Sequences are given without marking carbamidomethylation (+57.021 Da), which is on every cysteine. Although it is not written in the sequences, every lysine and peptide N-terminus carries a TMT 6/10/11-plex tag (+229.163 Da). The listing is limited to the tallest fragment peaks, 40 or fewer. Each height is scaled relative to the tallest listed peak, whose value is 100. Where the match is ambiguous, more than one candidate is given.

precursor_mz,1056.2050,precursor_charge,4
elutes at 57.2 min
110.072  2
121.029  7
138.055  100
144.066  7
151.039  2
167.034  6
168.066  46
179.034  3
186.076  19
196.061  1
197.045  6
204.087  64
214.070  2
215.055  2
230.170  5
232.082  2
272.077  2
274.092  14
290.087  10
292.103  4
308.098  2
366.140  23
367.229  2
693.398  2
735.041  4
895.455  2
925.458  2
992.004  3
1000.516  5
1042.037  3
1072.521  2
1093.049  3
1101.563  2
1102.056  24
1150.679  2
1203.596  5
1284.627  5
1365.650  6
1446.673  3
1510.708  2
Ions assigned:
immonium H 110.072
HexNAc fragment oxonium 138.055
HexNAc fragment oxonium 144.066
HexNAc-2H2O oxonium 168.066
HexNAc-H2O oxonium 186.076
HexNAc oxonium 204.087
whole tag 230.170
NeuAc-H2O oxonium 274.092
NeuGc-H2O oxonium 290.087
NeuAc oxonium 292.103
NeuGc oxonium 308.098
HexHexNAc oxonium 366.140
b1 367.229
Y1(3+) 735.041
b6 925.458
Y0(2+) 1000.516
b7 1072.521
Y1(2+) 1102.056
Y2(2+) 1203.596
Y3(2+) 1284.627
Y4(2+) 1365.650
Y5(2+) 1446.673
b11 1510.708
Possible peptides:
1. HTEQAEFHVSDN(+2220.77)K selected as M+1 90%
Mods: an N-glycan of composition HexNAc4Hex5NeuAc1NeuGc1 on N12
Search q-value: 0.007
Observed mass: 4220.791 Da (M+1 peak)

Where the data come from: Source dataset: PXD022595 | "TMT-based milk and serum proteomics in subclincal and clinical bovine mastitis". The biological source of the sample is Bos taurus. Conditions of this sample: material: serum. Enzymatic digestion was performed using trypsin. The mass spectrometer used for acquisition was Q Exactive.